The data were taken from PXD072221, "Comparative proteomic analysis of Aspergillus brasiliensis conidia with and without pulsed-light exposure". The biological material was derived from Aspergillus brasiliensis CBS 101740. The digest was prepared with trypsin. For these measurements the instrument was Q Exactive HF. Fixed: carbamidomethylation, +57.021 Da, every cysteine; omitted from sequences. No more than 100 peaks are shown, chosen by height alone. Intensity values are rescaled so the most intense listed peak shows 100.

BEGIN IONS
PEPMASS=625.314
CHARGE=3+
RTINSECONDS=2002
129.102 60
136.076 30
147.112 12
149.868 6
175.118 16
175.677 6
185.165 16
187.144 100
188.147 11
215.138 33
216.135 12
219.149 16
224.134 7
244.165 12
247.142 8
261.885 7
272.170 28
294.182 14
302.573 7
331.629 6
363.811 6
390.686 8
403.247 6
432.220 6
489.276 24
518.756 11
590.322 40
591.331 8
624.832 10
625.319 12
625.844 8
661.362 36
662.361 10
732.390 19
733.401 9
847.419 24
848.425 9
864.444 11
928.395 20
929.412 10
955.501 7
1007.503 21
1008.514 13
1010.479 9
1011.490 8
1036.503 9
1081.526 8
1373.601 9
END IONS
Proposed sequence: TLASKYEAYDAATSVQR, 99%
PTMs: none; Formula: C81H128N22O29; Calculated monoisotopic mass: 1872.9218 Da; Matched intensity: 52%; Bond coverage: 9 of 16; Source protein: Fatty acid synthase subunit alpha (ASPBRDRAFT_205359, A0A1L9UUG5); Precursor neutral mass: 1872.920 Da; Residues whose order the peaks leave open: T1-L2, A3-E7, S14-Q16
Assignments: 175.118 -> y1, 489.276 -> y4, 590.322 -> y5, 661.362 -> y6, 732.390 -> y7, 847.419 -> y8, 1010.479 -> y9, 1081.526 -> y10, 215.138 -> b2, 864.444 -> b8, 187.144 -> a2, 216.135 -> int. SK, 136.076 -> imm(Y), 188.147 -> a2 isotope, 662.361 -> y6 isotope, 848.425 -> y8 isotope, 1011.490 -> y9 isotope